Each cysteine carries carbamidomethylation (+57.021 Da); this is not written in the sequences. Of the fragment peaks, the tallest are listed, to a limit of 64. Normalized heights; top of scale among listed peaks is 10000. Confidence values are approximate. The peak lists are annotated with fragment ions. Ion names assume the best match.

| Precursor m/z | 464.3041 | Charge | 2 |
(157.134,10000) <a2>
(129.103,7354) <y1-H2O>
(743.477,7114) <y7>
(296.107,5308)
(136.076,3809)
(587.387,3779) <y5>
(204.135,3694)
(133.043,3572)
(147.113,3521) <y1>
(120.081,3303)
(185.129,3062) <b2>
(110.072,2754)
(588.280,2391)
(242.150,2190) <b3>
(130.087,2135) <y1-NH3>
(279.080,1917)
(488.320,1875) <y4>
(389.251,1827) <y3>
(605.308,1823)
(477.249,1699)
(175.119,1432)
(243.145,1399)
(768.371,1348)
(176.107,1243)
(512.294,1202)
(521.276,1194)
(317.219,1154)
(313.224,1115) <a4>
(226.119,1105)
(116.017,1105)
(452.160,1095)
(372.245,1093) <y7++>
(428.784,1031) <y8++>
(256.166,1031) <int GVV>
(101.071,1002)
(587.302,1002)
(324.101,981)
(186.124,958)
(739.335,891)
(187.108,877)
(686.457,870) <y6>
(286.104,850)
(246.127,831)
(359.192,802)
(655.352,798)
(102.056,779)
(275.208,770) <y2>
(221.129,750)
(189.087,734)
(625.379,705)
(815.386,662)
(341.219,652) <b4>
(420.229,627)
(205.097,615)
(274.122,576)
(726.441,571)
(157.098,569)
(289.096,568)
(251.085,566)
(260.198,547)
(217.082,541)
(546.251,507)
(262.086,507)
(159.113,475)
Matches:
1) ALGVVVNKK - 99%
Monoisotopic mass: 926.5913 Da
Matched intensity: 44%
Bond coverage: 8 of 8
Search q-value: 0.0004
Protein match: Large ribosomal subunit protein eL21 (LOC116291519, A0A6P8HPG1)
Protein positions: 71-79
Residues the ladder does not order: none

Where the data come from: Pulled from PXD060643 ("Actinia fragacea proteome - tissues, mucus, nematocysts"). The sample comes from Actinia fragacea. Sample details: extract: SDT buffer protein extract, trypsin digest. For digestion, trypsin was used. Spectra were recorded on Q Exactive HF using HCD fragmentation.